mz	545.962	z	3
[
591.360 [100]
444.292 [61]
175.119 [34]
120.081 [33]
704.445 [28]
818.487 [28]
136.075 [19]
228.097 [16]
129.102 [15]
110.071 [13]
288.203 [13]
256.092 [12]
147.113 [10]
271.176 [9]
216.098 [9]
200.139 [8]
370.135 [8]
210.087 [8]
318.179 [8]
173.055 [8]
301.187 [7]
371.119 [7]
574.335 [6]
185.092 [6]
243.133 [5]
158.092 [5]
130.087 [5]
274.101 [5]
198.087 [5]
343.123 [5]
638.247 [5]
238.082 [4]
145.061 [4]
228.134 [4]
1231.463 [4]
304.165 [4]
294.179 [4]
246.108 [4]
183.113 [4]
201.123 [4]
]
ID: EHADANIIIELVGNK
Match probability: 60%
Competing matches: NTVLRQNC(cam)RLSFK (20%)
The fragments do not clearly separate these candidates.
Peak annotations (first sequence): imm. H (110.071) | y1-H2O (129.102) | y1-NH3 (130.087) | y1 (147.113) | y3 (318.179) | b6 (638.247)

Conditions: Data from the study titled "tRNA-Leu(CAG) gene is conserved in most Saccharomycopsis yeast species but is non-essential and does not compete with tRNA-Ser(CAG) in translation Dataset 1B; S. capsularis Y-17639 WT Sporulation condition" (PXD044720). Material from Saccharomycopsis capsularis was analysed. The study asks whether the conserved tRNA-Leu(CAG) gene in Saccharomycopsis yeasts contributes to translation of CUG codons as leucine, particularly in sporulation genes. This dataset holds proteomic peak lists from wild-type S. capsularis grown under sporulation conditions, used to detect the amino acid at CUG codon sites. Sample details: strain: Y-17639; genotype: wild type; material: cells; medium: YM agar; time: 24 days; condition: sporulation. The protein sample was treated with trypsin for digestion. MS instrument: Q Exactive. Peaks come from MaxQuant's processed lists, in which most multiply charged fragments are given as 1+.